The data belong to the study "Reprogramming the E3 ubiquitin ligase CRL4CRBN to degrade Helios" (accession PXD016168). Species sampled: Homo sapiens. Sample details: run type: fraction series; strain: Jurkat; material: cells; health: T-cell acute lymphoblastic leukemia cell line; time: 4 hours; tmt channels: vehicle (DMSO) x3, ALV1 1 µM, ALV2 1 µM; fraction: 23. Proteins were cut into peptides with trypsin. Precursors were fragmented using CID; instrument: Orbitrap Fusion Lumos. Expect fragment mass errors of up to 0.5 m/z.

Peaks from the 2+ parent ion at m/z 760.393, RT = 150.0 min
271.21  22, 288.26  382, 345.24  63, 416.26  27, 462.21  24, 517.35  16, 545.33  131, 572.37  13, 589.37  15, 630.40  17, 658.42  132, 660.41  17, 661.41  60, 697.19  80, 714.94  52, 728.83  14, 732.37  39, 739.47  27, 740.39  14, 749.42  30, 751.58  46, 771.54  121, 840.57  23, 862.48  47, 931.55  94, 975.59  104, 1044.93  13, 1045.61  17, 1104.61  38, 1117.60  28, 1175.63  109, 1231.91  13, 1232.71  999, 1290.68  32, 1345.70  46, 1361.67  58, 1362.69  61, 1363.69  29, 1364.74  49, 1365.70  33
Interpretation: [TMT6plex]-DAELLC[Carbamidomethyl]WDLR
Est. probability: 0.99
Close rivals: nothing close
Calculated monoisotopic mass: 1518.7704 Da
Bond coverage: 9 of 9
Species: Homo sapiens
Order not shown by the fragments: none
Fragment ions:
271.21  22 y2-NH3, 288.26  382 y2, 345.24  63 b1, 416.26  27 b2, 462.21  24 none, 517.35  16 a3, 545.33  131 b3, 572.37  13 y4-NH3, 589.37  15 y4, 630.40  17 a4, 658.42  132 b4, 660.41  17 none, 661.41  60 none, 697.19  80 none, 714.94  52 none, 728.83  14 none, 732.37  39 y5-NH3, 739.47  27 none, 740.39  14 none, 749.42  30 y5, 751.58  46 p-H2O++, 771.54  121 b5, 840.57  23 none, 862.48  47 y6, 931.55  94 b6, 975.59  104 y7, 1044.93  13 none, 1045.61  17 none, 1104.61  38 y8, 1117.60  28 b7, 1175.63  109 y9, 1231.91  13 none, 1232.71  999 b8, 1290.68  32 none, 1345.70  46 b9, 1361.67  58 none, 1362.69  61 none, 1363.69  29 none, 1364.74  49 none, 1365.70  33 none